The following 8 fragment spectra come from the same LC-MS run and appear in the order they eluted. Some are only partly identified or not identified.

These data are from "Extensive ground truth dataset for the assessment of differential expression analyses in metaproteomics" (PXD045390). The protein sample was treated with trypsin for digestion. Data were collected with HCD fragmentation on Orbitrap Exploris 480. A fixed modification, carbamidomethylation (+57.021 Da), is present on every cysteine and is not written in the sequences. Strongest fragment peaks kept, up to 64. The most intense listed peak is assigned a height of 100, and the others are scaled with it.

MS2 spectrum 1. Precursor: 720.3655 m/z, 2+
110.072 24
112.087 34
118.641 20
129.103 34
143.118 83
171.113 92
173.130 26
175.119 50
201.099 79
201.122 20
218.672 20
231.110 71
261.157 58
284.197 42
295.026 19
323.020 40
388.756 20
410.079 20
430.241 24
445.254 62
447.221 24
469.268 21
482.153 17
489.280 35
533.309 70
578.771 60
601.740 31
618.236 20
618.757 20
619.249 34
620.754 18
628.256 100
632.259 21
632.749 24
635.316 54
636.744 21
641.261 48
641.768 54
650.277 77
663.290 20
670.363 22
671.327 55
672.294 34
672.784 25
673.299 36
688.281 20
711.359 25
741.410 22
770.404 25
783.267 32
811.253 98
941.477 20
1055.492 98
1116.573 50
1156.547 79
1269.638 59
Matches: no peptide assigned
Measured neutral mass: 1438.716 Da

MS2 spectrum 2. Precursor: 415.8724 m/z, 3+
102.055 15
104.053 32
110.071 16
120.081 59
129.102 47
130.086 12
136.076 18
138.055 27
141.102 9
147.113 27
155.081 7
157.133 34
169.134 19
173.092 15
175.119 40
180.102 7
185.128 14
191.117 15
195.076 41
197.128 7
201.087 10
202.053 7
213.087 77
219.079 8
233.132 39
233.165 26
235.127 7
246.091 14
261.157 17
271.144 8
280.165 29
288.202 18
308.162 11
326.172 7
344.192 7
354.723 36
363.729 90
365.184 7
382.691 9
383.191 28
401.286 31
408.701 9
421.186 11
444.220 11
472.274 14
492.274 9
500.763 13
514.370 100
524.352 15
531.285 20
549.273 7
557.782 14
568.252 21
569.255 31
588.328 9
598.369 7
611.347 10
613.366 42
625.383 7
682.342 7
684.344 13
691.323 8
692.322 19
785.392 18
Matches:
1. MNLASPDDARR	good
PTMs: none | Elemental formula: C49H84N18O18S | Calculated monoisotopic mass: 1244.5932 Da | Error: +1.8 ppm | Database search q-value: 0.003 | Measured neutral mass: 1244.595 Da
Assigned peaks: 104.053 (Imm-M) | 175.119 (y1) | 246.091 (b2) | 365.184 (y6^2+) | 408.701 (y7^2+) | 444.220 (y8^2+) | 500.763 (y9^2+) | 549.273 (y10-NH3^2+) | 557.782 (y10^2+)

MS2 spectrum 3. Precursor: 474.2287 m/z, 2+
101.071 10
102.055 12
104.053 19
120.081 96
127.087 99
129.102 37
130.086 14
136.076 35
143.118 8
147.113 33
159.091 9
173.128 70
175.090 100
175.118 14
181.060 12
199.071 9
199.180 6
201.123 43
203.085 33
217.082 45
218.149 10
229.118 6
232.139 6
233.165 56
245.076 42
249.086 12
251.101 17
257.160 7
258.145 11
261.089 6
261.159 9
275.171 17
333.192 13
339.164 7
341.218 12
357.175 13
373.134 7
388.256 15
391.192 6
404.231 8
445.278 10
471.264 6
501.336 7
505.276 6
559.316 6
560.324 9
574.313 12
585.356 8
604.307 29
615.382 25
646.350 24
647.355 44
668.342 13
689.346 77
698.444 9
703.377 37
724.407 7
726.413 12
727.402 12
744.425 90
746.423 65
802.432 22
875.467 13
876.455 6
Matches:
1. DEVEAAWK	good
PTMs: none | Elemental formula: C42H62N10O15 | Calculated monoisotopic mass: 946.4396 Da | Error: +3.4 ppm | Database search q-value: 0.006 | Measured neutral mass: 946.443 Da
Assigned peaks: 102.055 (Imm-E) | 129.102 (y1-H2O) | 130.086 (y1-NH3) | 147.113 (y1) | 159.091 (Imm-W) | 217.082 (a2) | 245.076 (b2) | 333.192 (y2) | 404.231 (y3) | 604.307 (y5) | 703.377 (y6)
Probable co-eluting peptide: AMENLLQK, charge 2, m/z 473.75; its peaks: 203.085 (b2) | 275.171 (y2) | 388.256 (y3) | 501.336 (y4) | 615.382 (y5) | 744.425 (y6) | 875.467 (y7)

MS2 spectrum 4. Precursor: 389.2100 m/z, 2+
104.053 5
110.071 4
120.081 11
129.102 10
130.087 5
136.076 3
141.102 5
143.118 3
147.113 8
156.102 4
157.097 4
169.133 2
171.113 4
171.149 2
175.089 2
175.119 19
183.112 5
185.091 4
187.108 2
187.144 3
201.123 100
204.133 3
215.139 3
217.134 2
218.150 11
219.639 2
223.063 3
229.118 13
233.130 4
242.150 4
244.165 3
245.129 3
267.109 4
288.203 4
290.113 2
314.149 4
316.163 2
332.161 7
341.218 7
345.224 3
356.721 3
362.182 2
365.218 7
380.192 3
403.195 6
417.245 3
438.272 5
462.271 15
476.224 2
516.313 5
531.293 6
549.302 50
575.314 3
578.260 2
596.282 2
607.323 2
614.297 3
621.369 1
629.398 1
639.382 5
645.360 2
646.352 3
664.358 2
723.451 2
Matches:
1. DISPFAK	good
PTMs: none | Elemental formula: C36H56N8O11 | Calculated monoisotopic mass: 776.4069 Da | Error: -1.8 ppm | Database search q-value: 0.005 | Measured neutral mass: 776.405 Da
Assigned peaks: 120.081 (Imm-F) | 129.102 (y1-H2O) | 130.087 (y1-NH3) | 147.113 (y1) | 157.097 (int(SP-CO)) | 185.091 (int(SP)) | 201.123 (a2) | 217.134 (int(PF-CO)) | 218.150 (y2) | 229.118 (b2) | 245.129 (int(PF)) | 314.149 (int(SPF-H2O)) | 316.163 (int(PFA)) | 332.161 (int(SPF)) | 365.218 (y3) | 403.195 (int(SPFA)) | 462.271 (y4) | 531.293 (y5-H2O) | 549.302 (y5) | 645.360 (y6-NH3)

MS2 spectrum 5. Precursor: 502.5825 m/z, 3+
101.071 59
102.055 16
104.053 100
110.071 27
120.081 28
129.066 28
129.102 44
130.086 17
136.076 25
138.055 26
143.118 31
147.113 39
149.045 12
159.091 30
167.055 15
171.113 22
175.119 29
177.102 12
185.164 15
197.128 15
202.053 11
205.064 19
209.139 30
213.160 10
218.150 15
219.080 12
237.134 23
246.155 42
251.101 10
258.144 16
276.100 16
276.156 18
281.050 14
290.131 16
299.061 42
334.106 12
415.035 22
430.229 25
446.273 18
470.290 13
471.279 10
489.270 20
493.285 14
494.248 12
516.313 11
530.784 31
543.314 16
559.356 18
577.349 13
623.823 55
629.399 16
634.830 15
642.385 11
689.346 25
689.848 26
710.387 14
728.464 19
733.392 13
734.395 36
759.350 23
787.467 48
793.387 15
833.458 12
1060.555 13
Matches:
1. GAMWTGERDLIEK	fair
Measured neutral mass: 1504.726 Da
Assigned peaks: 101.071 (a2) | 102.055 (Imm-E) | 104.053 (Imm-M) | 129.066 (b2) | 129.102 (y1-H2O) | 130.086 (y1-NH3) | 147.113 (y1) | 159.091 (Imm-W) | 258.144 (y2-H2O) | 276.156 (y2) | 530.784 (y9^2+) | 623.823 (y10^2+) | 689.346 (y11^2+) | 689.848 (y11^2+ isotope) | 1060.555 (y9)

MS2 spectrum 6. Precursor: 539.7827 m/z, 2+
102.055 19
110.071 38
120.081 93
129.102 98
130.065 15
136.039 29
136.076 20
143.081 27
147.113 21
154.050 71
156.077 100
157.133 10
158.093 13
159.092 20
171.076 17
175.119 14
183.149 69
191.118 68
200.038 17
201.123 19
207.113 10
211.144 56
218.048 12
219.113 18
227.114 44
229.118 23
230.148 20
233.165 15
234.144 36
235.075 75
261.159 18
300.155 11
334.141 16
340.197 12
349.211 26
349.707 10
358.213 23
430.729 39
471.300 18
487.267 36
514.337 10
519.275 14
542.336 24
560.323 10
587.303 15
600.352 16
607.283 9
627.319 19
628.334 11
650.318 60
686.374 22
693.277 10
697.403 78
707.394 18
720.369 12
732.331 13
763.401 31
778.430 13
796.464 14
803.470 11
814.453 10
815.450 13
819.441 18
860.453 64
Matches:
1. AFPLMAVDSK	good
PTMs: none | Elemental formula: C49H79N11O14S | Calculated monoisotopic mass: 1077.5529 Da | Error: -1.9 ppm | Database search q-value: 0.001 | Measured neutral mass: 1077.551 Da
Assigned peaks: 120.081 (Imm-F) | 129.102 (y1-H2O) | 147.113 (y1) | 191.118 (a2) | 219.113 (b2) | 234.144 (y2) | 358.213 (int(FPL)) | 430.729 (y8^2+) | 519.275 (y5) | 627.319 (int(PLMAVD)) | 650.318 (y6) | 763.401 (y7) | 860.453 (y8)
Probable co-eluting peptide: SM(ox)VEETKVPLFLAH, charge 3, m/z 539.62; its peaks: 156.077 (y1) | 227.114 (y2) | 235.075 (b2) | 334.141 (b3) | 340.197 (y3) | 487.267 (y4) | 600.352 (y5) | 693.277 (b6) | 697.403 (y6)

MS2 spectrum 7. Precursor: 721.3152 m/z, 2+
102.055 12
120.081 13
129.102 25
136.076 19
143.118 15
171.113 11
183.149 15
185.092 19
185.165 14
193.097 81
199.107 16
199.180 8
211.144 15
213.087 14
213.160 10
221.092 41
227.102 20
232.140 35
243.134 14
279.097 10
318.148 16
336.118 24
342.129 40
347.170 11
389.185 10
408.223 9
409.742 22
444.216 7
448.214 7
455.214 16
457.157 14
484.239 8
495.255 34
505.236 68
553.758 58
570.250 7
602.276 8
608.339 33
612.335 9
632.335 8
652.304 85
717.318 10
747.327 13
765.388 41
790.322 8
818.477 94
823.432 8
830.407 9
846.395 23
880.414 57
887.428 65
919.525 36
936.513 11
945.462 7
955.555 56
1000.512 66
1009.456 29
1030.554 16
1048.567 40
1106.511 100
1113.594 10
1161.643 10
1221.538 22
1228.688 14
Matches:
1. GYDPEDLFGTDGR	good
2. GYDPEDLFSADGR	speculative
More than one sequence is compatible with the scan.
PTMs: none | Elemental formula: C62H88N16O24 | Calculated monoisotopic mass: 1440.6157 Da | Error: +0.1 ppm | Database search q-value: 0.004 | Measured neutral mass: 1440.616 Da
Assigned peaks for the first candidate: 102.055 (Imm-E) | 120.081 (Imm-F) | 136.076 (Imm-Y) | 185.092 (int(DP-CO)) | 193.097 (a2) | 199.107 (int(PE-CO)) | 213.087 (int(DP)) | 221.092 (b2) | 227.102 (int(PE)) | 232.140 (y2) | 279.097 (int(YD)) | 336.118 (b3) | 342.129 (int(DPE)) | 347.170 (y3) | 448.214 (y4) | 455.214 (int(PEDL)) | 457.157 (int(DPED)) | 505.236 (y5) | 553.758 (y10^2+) | 652.304 (y6) | 765.388 (y7) | 790.322 (b7) | 880.414 (y8) | 1009.456 (y9) | 1106.511 (y10) | 1221.538 (y11)
Probable co-eluting peptide: GLM(ox)AKPSGEIIETPIISNFK, charge 3, m/z 721.06; its peaks: 171.113 (b2) | 318.148 (b3) | 389.185 (b4) | 408.223 (y3) | 495.255 (y4) | 608.339 (y5) | 818.477 (y7) | 887.428 (b9) | 919.525 (y8) | 1000.512 (b10) | 1048.567 (y9) | 1113.594 (b11) | 1161.643 (y10)

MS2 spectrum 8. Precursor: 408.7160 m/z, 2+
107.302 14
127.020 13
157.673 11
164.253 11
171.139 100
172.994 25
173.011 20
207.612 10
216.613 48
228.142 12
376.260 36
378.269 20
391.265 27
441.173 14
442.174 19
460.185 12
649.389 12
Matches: unidentified
Measured neutral mass: 815.417 Da